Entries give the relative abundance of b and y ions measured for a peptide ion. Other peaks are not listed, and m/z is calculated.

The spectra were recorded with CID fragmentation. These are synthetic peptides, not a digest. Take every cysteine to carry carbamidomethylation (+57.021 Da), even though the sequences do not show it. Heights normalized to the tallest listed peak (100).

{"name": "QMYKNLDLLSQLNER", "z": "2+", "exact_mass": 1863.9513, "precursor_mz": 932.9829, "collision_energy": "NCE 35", "masses": [304.162, 418.204, 423.170, 486.777, 531.289, 551.265, 560.297, 603.813, 659.347, 665.308, 721.902, 746.379, 778.392, 803.433, 845.927, 859.463, 868.954, 893.419, 972.547, 1006.503, 1087.574, 1119.587, 1200.658, 1206.619, 1314.701, 1334.677, 1442.796, 1447.761, 1561.804, 1605.859, 1690.847], "heights": [2, 9, 5, 2, 15, 3, 5, 1, 20, 2, 12, 69, 7, 31, 1, 46, 11, 20, 100, 3, 56, 10, 31, 4, 63, 3, 11, 4, 1, 9, 4], "ion": ["y2", "y3", "b3", "y8++", "y4", "b4", "b9++", "b10++", "y5", "b5", "y12++", "y6", "b6", "y13++", "b14++", "y7", "y14++", "b7", "y8", "b8", "y9", "b9", "y10", "b10", "y11", "b11", "y12", "b12", "b13", "y13", "b14"]}

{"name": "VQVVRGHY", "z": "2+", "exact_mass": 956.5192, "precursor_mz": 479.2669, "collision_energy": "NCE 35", "masses": [182.081, 228.134, 291.690, 316.169, 319.140, 327.203, 365.703, 376.162, 388.730, 426.271, 429.733, 532.263, 582.372, 631.331, 639.394, 730.399, 776.453, 858.458], "heights": [14, 40, 9, 3, 2, 11, 14, 6, 61, 4, 35, 11, 8, 38, 4, 100, 15, 2], "ion": ["y1", "b2", "b5++", "y5++", "y2", "b3", "y6++", "y3", "b7++", "b4", "y7++", "y4", "b5", "y5", "b6", "y6", "b7", "y7"]}

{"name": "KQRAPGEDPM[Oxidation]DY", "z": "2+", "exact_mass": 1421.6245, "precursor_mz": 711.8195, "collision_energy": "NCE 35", "masses": [413.262, 444.144, 484.299, 541.196, 563.769, 621.283, 638.373, 647.772, 656.223, 767.416, 785.266, 882.443, 939.340, 1010.377, 1166.478, 1294.537], "heights": [2, 2, 5, 59, 4, 30, 2, 2, 4, 8, 1, 100, 6, 2, 2, 2], "ion": ["b3", "y3", "b4", "y4", "b10++", "b11++", "b6", "y11++", "y5", "b7", "y6", "b8", "y8", "y9", "y10", "y11"]}

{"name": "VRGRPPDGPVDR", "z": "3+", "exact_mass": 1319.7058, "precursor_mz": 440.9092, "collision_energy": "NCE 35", "masses": [175.119, 235.153, 256.177, 389.214, 389.720, 418.230, 426.714, 469.299, 486.267, 516.291, 533.275, 543.289, 566.352, 573.804, 658.315], "heights": [16, 2, 2, 1, 100, 5, 4, 2, 4, 5, 10, 39, 1, 48, 1], "ion": ["y1", "b4++", "b2", "y3", "b7++", "b8++", "y8++", "b4", "y4", "b10++", "y10++", "y5", "b5", "b11++", "y6"]}

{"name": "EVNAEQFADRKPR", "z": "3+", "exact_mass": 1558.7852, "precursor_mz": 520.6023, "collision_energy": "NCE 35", "masses": [175.119, 200.637, 229.118, 272.172, 278.688, 336.201, 371.720, 400.267, 509.283, 556.368, 573.804, 609.323, 666.344, 671.299, 715.879], "heights": [1, 6, 3, 2, 22, 4, 14, 1, 100, 3, 74, 59, 61, 3, 2], "ion": ["y1", "y3++", "b2", "y2", "y4++", "y5++", "y6++", "y3", "y8++", "y4", "y9++", "y10++", "y11++", "b6", "y12++"]}

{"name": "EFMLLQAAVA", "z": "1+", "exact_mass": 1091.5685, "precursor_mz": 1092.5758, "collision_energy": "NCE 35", "masses": [634.327, 762.385, 833.423, 904.460, 1003.528], "heights": [2, 11, 6, 26, 100], "ion": ["b5", "b6", "b7", "b8", "b9"]}

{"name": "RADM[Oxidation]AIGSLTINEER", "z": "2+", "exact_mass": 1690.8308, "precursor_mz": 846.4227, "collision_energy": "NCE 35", "masses": [304.162, 343.172, 818.383, 1349.673, 1388.684, 1517.726], "heights": [25, 75, 50, 100, 75, 25], "ion": ["y2", "b3", "b8", "y12", "b13", "b14"]}